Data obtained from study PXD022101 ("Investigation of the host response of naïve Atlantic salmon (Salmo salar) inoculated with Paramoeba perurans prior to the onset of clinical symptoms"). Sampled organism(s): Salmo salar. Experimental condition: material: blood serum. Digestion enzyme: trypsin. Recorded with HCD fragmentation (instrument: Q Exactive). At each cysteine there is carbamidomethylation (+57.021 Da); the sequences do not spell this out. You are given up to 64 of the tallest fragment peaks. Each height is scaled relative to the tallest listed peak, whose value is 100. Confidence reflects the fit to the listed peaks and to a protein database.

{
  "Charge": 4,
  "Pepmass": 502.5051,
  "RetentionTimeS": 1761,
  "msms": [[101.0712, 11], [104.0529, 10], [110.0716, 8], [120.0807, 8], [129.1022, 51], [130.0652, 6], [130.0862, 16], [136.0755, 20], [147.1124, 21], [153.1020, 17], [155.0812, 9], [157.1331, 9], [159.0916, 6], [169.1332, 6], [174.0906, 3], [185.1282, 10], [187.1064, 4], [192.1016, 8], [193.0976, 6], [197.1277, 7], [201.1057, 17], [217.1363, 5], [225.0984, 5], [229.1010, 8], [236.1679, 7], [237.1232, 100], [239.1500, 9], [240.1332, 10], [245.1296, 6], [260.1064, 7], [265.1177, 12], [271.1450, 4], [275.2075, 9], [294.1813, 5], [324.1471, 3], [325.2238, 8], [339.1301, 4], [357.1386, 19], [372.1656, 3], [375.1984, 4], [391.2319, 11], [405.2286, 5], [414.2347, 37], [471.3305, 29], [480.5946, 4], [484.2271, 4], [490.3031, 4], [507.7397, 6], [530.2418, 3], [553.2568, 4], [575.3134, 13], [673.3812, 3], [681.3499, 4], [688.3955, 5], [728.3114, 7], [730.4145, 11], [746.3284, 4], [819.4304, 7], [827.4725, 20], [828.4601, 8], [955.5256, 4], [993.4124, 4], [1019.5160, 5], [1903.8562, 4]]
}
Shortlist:
- TYFSHWTSVAPGSDPVKK | 90%
Elemental formula: C93H135N23O27 | Theoretical neutral mass: 2005.9898 Da | Precursor error: +0.8 ppm | Observed mass: 2005.991 Da | Residues the ladder does not order: T1-Y2, F3-A10, S13-D14, P15-V16
Labelled peaks:
y1 147.1124
y2 275.2075
y4 471.3305
y4++ 236.1679
y6 673.3812
y7 730.4145
y8++ 414.2347
b2 265.1177
y1-H2O 129.1022
y1-NH3 130.0862
y8-H2O++ 405.2286
a2 237.1232
internal PG 155.0812
internal PV-CO 169.1332
internal SV 187.1064
internal PV 197.1277
internal SH 225.0984
internal HW 324.1471
internal PVK 325.2238
internal PGSD 357.1386
internal FSH 372.1656
immonium H 110.0716
immonium F 120.0807
immonium Y 136.0755
immonium W 159.0916